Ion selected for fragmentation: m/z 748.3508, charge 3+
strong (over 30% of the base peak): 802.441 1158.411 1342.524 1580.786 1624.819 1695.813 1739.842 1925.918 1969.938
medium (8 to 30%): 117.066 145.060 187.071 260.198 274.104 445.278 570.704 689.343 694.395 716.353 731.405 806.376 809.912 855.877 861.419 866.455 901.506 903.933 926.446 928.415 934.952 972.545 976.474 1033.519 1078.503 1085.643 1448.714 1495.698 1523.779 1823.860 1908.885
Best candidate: SGETEDTTIADIAVATNAGQIK with a calcium ion in place of two protons (+37.947 Da) (unlocalised) (90%)
Protein: Enolase (eno, O69174)
Organism: Staphylococcus aureus
Precursor neutral mass: 2242.031 Da
Assignments:
a2 117.066
b2 145.060
internal-GE 187.071
y2 260.198
b3 274.104
y4 445.278
y7 731.405
y8 802.441
y17-18^2 861.419
y9 901.506
y18-17^2 926.446
y18^2 934.952
y10 972.545
y19-18^2 976.474
y21^2 1078.503
y11 1085.643
b11 1158.411
b13 1342.524
y15 1523.779
y16 1624.819
y17 1739.842
y19 1969.938

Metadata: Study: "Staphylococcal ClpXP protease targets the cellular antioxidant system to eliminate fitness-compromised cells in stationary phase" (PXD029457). Taxon: Staphylococcus aureus. Digested with trypsin. MS used: Orbitrap Fusion Lumos.